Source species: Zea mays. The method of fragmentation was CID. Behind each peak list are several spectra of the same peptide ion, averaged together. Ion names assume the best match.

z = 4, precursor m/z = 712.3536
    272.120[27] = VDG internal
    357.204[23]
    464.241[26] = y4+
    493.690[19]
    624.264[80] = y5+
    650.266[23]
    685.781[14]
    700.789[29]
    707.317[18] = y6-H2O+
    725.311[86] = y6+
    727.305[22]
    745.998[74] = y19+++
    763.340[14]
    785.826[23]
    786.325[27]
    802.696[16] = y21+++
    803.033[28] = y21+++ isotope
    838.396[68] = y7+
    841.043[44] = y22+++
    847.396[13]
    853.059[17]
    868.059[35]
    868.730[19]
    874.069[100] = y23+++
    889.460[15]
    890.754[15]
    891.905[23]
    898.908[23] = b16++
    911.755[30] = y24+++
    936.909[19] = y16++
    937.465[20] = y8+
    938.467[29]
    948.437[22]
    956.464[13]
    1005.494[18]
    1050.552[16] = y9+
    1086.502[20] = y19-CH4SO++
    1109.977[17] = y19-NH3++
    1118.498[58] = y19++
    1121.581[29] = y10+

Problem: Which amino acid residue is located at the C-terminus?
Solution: Arginine [R].

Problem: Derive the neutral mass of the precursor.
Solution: Using (m/z − 1.00728) × 4, the mass is 2845.385 Da.

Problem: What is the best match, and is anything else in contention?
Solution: LLVDGIPHEDHM(ox)NHTALVLTC(cam)TSTR
Match confidence: 99%
Lower-ranked matches: n/a

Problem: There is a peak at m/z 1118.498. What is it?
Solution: m/z 1118.498 is labelled y19++, which refers to the last 19 residues (PHEDHMNHTALVLTCTSTR), charge 2+.

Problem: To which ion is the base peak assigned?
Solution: The ion y23+++ accounts for m/z 874.069: the last 23 residues (VDGIPHEDHMNHTALVLTCTSTR), charge 3+.

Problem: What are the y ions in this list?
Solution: y4, y5, y6, y7, y8, y9, y10, y16, y19, y21, y22, y23 and y24.